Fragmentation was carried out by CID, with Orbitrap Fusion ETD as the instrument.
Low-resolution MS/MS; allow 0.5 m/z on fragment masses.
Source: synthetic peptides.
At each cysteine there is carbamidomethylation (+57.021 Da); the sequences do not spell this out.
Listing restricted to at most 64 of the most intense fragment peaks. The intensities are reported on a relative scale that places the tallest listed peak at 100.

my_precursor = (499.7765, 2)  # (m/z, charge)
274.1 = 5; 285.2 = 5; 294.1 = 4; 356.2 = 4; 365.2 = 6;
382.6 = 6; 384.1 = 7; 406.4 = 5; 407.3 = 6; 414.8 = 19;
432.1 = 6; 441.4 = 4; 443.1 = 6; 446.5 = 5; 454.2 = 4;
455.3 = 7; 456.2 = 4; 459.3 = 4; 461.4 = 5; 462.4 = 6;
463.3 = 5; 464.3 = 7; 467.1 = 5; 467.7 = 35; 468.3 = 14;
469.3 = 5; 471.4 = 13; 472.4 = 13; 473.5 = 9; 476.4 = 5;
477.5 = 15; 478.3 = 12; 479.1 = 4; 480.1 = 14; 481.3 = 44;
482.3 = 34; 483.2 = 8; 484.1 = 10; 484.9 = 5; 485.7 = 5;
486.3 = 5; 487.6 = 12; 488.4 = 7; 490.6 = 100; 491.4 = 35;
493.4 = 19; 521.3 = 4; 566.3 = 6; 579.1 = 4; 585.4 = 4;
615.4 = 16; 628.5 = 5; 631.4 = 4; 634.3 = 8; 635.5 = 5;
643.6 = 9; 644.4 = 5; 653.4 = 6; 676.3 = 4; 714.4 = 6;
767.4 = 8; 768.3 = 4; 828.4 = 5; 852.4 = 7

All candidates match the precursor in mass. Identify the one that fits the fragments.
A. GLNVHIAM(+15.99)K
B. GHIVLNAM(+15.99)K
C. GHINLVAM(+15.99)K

A. Matched b and y ions: 13 for A, 7 for B and 6 for C.

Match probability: 0.99
Marked peaks: 285.2 (b3), 294.1 (y2), 365.2 (y3), 384.1 (b4), 414.8 (y7^2), 471.4 (y8^2), 490.6 (prec-H2O^2), 521.3 (b5), 615.4 (y5), 634.3 (b6), 714.4 (y6), 828.4 (y7), 852.4 (b8)